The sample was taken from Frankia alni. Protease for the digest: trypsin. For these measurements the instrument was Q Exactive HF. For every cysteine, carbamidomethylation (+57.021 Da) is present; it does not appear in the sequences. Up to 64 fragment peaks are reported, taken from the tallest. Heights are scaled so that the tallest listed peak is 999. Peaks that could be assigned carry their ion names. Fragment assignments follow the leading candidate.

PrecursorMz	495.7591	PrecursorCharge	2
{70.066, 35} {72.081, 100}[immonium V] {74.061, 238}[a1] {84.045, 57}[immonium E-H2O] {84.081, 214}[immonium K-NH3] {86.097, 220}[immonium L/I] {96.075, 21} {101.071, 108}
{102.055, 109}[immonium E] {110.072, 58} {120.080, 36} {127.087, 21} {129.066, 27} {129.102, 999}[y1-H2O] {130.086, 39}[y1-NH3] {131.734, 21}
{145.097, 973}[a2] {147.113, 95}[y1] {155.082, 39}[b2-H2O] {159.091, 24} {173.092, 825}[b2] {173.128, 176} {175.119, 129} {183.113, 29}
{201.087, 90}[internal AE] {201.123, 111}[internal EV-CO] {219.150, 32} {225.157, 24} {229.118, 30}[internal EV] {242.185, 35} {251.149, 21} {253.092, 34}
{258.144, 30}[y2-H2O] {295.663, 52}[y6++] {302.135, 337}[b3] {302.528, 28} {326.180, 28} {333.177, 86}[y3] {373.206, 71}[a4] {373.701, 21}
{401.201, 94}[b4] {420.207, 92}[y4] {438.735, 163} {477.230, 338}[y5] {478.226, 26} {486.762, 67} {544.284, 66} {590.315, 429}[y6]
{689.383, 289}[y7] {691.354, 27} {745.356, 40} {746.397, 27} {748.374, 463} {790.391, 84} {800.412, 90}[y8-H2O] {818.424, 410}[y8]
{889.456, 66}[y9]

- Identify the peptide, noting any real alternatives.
  * TAEVLGSGEK: very high

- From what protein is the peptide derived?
  Fructose-bisphosphate aldolase (fbaA, Q0RBA8), residues 190 to 199.

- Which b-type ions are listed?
  b2, b3 and b4.

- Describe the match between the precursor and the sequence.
  Calculated m/z 495.7587 implies an error of +0.7 ppm.

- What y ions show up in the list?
  y1, y3, y4, y5, y6, y7, y8 and y9.